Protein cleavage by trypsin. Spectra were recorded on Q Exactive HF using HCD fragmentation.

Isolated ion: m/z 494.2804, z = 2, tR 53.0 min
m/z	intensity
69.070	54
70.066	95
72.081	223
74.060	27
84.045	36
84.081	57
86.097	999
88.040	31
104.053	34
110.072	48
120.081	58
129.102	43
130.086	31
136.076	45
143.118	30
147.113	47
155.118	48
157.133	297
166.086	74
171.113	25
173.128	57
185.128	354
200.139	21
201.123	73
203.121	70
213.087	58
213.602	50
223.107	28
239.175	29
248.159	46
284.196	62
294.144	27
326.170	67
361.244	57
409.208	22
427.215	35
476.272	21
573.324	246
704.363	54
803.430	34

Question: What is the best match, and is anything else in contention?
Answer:
1. IAVMPDLTK - 0.99

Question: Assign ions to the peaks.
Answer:
y1 +K	147.11
y2 +T	248.16
y3 +L	361.24
y4 +D	476.27
y5 +P	573.32
y6 +M	704.36
y7 +V	803.43
b2 +IA	185.13
b3 +V	284.20
y1-H2O	129.10
y1-NH3	130.09
a2	157.13
int. AV-CO	143.12
int. AV	171.11
int. PD	213.09
int. PDL	326.17
int. PDLT	427.22
immonium P	70.07
immonium V	72.08
immonium T	74.06
immonium K-NH3	84.08
immonium L/I	86.10
immonium D	88.04
immonium M	104.05

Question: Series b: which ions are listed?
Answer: b2 and b3.

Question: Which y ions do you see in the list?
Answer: y1, y2, y3, y4, y5, y6 and y7.

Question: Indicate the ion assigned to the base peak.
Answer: That peak, m/z 86.097, is immonium L/I: the immonium ion of leucine or isoleucine.